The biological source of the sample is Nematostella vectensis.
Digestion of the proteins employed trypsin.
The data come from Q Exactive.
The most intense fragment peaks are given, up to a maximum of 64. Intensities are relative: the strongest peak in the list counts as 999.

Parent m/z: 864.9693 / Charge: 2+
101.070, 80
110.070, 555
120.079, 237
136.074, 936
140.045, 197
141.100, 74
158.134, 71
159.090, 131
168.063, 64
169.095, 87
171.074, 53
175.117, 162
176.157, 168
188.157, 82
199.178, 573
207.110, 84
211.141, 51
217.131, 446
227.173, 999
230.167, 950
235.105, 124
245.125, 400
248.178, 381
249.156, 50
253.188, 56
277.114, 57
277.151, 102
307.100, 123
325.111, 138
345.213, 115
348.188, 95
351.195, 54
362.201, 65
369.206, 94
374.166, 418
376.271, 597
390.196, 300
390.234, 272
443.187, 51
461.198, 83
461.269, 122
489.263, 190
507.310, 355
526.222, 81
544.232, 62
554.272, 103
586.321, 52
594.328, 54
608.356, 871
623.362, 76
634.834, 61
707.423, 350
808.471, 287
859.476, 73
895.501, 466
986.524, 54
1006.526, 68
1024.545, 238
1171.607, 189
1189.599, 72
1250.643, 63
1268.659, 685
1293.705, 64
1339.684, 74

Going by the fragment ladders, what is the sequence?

The neutral mass calculated from the precursor m/z 864.9693 and charge 2+ is 1727.924 Da.

y ladder (C-terminus first), start = water + proton (19.018):
y1 376.271: +357.253 = K(+229.16)
y2 507.310: +131.039 = M
y3 608.356: +101.046 = T
y4 707.423: +99.067 = V
y5 808.471: +101.048 = T
y6 895.501: +87.030 = S
y7 1024.545: +129.044 = E
y8 1171.607: +147.062 = F
y9 1268.659: +97.052 = P
Last y ion to MH+: 460.27 = residues not identified by this step

b fragments, read from the N-terminus, starting with one proton (1.007):
b2 227.173: +226.166 = tentatively L/I + L/I
b3 390.234: +163.061 = Y
b4 461.269: +71.035 = A

Combined: <gap 226.166>YAPFESTVTMK(+229.16). These steps give only the mass of each gap.

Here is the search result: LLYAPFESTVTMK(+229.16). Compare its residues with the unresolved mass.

226.166: LL, 226.168 by calculation
The peptide's calculated mass is 1727.937 Da.

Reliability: firm, 99%
Peaks accounted for: 376.271 = y1, 507.310 = y2, 608.356 = y3, 707.423 = y4, 808.471 = y5, 895.501 = y6, 1024.545 = y7, 1171.607 = y8, 1268.659 = y9, 634.834 = y9^2, 227.173 = b2, 390.234 = b3, 461.269 = b4, 1006.526 = y7-18, 1250.643 = y9-18, 199.178 = a2, 141.100 = internal-AP-28, 169.095 = internal-AP, 207.110 = internal-YA-28, 217.131 = internal-PF-28, 235.105 = internal-YA, 245.125 = internal-PF, 249.156 = internal-LY-28, 277.114 = internal-FE, 277.151 = internal-LY, 348.188 = internal-LYA, 374.166 = internal-PFE, 461.198 = internal-PFES, 120.079 = imm. F, 136.074 = imm. Y, 230.167 = whole tag